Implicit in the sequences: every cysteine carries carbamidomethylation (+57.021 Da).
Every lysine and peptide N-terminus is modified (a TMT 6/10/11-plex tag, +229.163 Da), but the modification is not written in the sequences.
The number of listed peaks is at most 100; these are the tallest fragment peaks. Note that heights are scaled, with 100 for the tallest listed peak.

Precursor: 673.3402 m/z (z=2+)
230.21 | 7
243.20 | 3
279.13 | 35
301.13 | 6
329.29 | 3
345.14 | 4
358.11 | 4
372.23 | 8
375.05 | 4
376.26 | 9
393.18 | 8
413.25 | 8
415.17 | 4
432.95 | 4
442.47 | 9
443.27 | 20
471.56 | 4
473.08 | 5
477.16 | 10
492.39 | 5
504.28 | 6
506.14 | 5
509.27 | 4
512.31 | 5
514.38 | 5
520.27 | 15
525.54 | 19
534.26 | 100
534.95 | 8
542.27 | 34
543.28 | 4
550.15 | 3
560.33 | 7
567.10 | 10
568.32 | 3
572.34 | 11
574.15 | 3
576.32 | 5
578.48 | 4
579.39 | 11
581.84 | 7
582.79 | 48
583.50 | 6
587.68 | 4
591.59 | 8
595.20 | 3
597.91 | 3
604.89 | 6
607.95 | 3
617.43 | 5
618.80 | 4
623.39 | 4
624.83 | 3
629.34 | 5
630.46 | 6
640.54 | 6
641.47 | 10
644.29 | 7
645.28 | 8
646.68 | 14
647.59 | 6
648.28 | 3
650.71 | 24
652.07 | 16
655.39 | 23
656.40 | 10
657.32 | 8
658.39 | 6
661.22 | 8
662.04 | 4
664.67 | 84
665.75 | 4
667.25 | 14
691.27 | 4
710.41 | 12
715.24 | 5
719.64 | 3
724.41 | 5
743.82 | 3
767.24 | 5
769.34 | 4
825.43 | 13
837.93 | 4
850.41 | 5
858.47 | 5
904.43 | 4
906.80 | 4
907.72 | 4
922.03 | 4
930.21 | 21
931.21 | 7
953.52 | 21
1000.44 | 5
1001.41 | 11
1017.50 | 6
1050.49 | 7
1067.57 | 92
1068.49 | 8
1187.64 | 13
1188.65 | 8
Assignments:
279.13  y2
329.29  b1
393.18  y3
413.25  b5++
442.47  b2
504.28  y4-NH3
534.26  b7++
579.39  b3
582.79  b8++
664.67  prec-H2O++
710.41  b4
767.24  y6
825.43  b5
904.43  y7
953.52  b6
1000.44  y8-NH3
1017.50  y8
1050.49  b7-NH3
1067.57  b7
1068.49  b7 isotope
Assignment: VLHMDQNPY
Reliability: 0.99
Formula: C57[13C]4H93N14[15N]O17S; Theoretical neutral mass: 1344.6699 Da; Precursor mass error: -3.0 ppm; Share of listed intensity explained: 45%; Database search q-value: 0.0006; From protein: Rab GDP dissociation inhibitor beta (Gdi2, P50399); Location: 30-38; Taxon: Rattus norvegicus; Precursor neutral mass: 1344.666 Da; Order not shown by the fragments: none

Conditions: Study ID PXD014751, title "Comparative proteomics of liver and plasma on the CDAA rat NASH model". Source organism: Rattus norvegicus. Sample details: strain: Han Wistar (RjHan:WI); time: 12 weeks on diet; diet: CDAA and CSAA animals mixed in one TMT plex. Enzymatic digestion was performed using trypsin. Spectra were acquired by CID fragmentation; the instrument was Orbitrap Fusion Lumos. Fragment masses are of low resolution, good to about 0.5 m/z.